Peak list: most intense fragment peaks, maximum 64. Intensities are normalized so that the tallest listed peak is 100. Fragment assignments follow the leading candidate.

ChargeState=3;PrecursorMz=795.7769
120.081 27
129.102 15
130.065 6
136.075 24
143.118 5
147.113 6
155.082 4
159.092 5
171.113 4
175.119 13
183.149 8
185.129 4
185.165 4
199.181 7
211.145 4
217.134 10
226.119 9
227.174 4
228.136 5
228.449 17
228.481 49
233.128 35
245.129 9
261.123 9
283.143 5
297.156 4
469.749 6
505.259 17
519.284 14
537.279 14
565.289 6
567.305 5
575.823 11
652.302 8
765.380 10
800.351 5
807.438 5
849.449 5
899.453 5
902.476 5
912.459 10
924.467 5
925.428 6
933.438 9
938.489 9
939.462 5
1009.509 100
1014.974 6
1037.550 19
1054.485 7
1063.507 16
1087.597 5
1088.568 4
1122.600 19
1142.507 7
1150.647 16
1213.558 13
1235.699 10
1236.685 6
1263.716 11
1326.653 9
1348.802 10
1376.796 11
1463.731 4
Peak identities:
Imm-F	120.081
internal GP	155.082
y1	175.119
internal LP-CO	183.149
internal LL-CO	199.181
internal LP	211.145
internal PF-CO	217.134
internal PQ	226.119
internal LL	227.174
internal PF	245.129
b9^2	469.749
y8^2	505.259
b10^2	519.284
y4	537.279
b11-NH3^2	567.305
b11^2	575.823
y5	652.302
y6	765.380
b8	807.438
y7	912.459
b9	938.489
y8	1009.509
b10	1037.550
y9	1122.600
b11	1150.647
y10	1235.699
b12	1263.716
b13	1376.796
Ranking:
- IRTPQGPGMVLLLPFIDSFQR (very high, 99%)
Modifications: none
Chemical formula: C110H177N29O28S
Precursor mass error: +2.1 ppm
Explained intensity: 54%
Backbone bonds with an ion: 11 of 20
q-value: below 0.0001
Source protein: Stomatin-like protein 1 (STOML1, Q9UBI4)
Organism: Homo sapiens
Stretches of unproven order: I1-G8, S18-Q20

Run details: The sample is from Homo sapiens. Experimental condition: strain: HEK-293T; material: nuclear extract; extract: mNeonGreen-Trap immunoprecipitation. enzyme=trypsin. Instrument and fragmentation method: Orbitrap Exploris 480, HCD.